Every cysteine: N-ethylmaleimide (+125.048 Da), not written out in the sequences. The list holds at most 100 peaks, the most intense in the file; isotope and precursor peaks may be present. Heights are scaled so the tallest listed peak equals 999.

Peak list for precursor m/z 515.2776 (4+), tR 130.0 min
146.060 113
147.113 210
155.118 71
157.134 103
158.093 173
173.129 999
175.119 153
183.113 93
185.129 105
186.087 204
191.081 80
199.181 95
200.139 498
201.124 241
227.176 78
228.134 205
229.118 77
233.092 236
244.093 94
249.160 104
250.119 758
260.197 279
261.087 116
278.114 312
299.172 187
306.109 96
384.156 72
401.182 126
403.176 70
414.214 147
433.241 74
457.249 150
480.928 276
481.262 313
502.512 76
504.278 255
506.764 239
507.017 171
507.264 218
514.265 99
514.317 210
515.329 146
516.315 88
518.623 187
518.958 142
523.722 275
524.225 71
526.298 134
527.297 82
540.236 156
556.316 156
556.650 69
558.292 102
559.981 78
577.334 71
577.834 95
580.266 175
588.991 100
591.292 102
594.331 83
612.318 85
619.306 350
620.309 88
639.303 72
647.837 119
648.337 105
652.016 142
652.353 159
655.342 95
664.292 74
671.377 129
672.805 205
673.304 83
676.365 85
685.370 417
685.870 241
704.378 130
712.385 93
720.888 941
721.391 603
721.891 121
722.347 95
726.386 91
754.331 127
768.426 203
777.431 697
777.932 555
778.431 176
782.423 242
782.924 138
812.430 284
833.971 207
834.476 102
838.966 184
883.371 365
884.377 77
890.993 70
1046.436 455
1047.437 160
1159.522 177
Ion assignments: 147.113 y1, 260.197 y2, 526.298 y4, 655.342 y5, 768.426 y6, 577.334 y9^2, 685.370 y11^2, 457.249 y11^3, 720.888 y12^2, 480.928 y12^3, 777.431 y13^2, 518.623 y13^3, 833.971 y14^2, 556.316 y14^3, 890.993 y15^2, 594.331 y15^3, 278.114 b2, 504.278 y8-H2O^2, 676.365 y11-H2O^2, 261.087 b2-NH3, 250.119 a2, 481.262 y12^3+i, 518.958 y13^3+i, 527.297 y4+i, 556.650 y14^3+i, 577.834 y9^2+i, 685.870 y11^2+i, 721.391 y12^2+i, 721.891 y12^2+2i, 777.932 y13^2+i, 778.431 y13^2+2i, 834.476 y14^2+i
Potential peptides:
1. NYNLLASEKEKLEHELK, 99%
Elemental formula: C91H148N24O30
Calculated mass: 2057.0793 Da
Mass error: +1.0 ppm
Explained intensity: 43%
Bonds covered: 11 of 16
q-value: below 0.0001
Organism: Drosophila melanogaster
Order not shown by the fragments: N1-Y2, S7-E8, K9-K11, H14-E15
Apparently also in the isolation window: SLNALYEDVHCR (3+), giving 175.119 y1, 201.124 b2, 403.176 y2, 540.236 y3, 639.303 y4, 754.331 y5, 883.371 y6, 1046.436 y7, 1159.522 y8

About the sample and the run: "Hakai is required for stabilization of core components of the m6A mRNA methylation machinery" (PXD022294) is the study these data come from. Species: Drosophila melanogaster. Experimental condition: strain: S2R+; material: cells; genotype: control knockdown (lacZ dsRNA). The protease used was trypsin. Acquisition details: instrument Q Exactive Plus, fragmentation HCD.